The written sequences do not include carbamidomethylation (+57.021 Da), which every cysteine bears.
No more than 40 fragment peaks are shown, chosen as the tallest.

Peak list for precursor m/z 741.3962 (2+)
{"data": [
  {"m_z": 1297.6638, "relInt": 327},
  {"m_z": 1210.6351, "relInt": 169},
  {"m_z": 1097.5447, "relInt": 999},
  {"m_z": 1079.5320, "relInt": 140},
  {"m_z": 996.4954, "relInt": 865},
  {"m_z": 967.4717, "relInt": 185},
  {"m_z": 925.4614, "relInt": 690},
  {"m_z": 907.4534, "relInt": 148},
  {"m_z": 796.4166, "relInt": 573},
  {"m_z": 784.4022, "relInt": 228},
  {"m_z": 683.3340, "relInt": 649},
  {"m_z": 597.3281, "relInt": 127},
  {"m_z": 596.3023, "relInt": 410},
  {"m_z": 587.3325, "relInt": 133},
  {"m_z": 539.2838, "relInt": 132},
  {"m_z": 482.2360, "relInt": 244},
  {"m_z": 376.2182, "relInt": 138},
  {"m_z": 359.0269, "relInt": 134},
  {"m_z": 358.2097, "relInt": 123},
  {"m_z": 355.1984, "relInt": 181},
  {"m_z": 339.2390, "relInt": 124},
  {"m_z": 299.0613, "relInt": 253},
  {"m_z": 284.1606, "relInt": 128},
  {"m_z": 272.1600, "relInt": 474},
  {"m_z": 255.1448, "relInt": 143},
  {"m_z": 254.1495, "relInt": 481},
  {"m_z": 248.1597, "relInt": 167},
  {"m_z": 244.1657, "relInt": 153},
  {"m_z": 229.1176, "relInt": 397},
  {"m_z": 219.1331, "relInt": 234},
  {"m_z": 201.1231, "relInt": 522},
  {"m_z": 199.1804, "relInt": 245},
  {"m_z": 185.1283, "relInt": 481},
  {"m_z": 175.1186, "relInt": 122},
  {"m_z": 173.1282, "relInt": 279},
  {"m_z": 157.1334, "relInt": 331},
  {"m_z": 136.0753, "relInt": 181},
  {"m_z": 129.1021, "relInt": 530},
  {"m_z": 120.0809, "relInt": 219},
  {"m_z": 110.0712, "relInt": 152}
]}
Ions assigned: 248.1597 y2 | 376.2182 y3 | 539.2838 y4 | 596.3023 y5 | 683.3340 y6 | 796.4166 y7 | 925.4614 y8 | 996.4954 y9 | 1097.5447 y10 | 1210.6351 y11 | 1297.6638 y12 | 185.1283 b2 | 272.1600 b3 | 129.1021 y1-18 | 358.2097 y3-18 | 907.4534 y8-18 | 1079.5320 y10-18 | 254.1495 b3-18 | 157.1334 a2 | 244.1657 a3 | 173.1282 SL-28 internal | 201.1231 SL internal | 136.0753 immonium Y
What it could be:
#1 LASLTAELSGYQTK (99%)
Mods: none | Calculated mass: 1480.7773 Da | Error: +0.4 ppm | Bonds covered: 11 of 13 | Taxon: Sordaria macrospora | Measured neutral mass: 1480.778 Da | Order taken from the database: L1-A2, T13-K14

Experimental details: Organism of origin: Sordaria macrospora. The sample: strain: R19027 (wild type); genotype: wild type; genome: PRJNA391581; material: mycelium; time: 7 days; medium: BMM liquid medium; method: trypsin digestion, pH 8. Digestion enzyme: trypsin.